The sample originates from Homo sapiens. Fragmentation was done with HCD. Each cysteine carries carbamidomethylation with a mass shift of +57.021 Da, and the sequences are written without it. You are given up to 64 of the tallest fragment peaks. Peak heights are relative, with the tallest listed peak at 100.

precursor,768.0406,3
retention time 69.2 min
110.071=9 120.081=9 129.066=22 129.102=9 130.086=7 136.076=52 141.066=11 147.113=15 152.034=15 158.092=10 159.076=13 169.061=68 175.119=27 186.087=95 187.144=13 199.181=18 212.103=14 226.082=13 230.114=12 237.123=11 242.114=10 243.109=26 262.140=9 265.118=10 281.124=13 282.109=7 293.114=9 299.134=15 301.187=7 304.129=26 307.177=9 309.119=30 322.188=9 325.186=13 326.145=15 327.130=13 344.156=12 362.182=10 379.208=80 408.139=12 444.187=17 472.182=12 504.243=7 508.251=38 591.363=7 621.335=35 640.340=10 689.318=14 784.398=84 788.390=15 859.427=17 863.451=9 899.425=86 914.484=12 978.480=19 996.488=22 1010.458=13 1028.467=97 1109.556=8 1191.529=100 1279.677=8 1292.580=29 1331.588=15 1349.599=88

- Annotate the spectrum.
  120.08 → imm(F)
136.08 → imm(Y)
141.07 → int(GT-18)
158.09 → y1-17
159.08 → int(GT)
175.12 → y1
186.09 → int(GQ)
237.12 → int(TY-28)
243.11 → int(GQG)
265.12 → int(TY)
293.11 → int(YE)
322.19 → y2
344.16 → int(GQGT)
362.18 → y3-17
379.21 → y3
408.14 → int(YED)
508.25 → y4
621.34 → y5
784.40 → y6
899.43 → y7
1010.46 → y8-18
1028.47 → y8
1191.53 → y9
1292.58 → y10
1331.59 → y11-18
1349.60 → y11

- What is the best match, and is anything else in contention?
  QAVAKNRGQGTYEDYLEGFR (90%)

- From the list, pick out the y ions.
  y1, y2, y3, y4, y5, y6, y7, y8, y9, y10 and y11.

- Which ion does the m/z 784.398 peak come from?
  m/z 784.398 represents y6, namely the last 6 residues (YLEGFR), charge 1+.

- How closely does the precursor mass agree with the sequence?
  Using the theoretical m/z of 768.0452, one obtains an error of -6.0 ppm.

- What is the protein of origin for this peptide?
  Myosin light chain 6B (MYL6B, P14649), residues 132 to 151.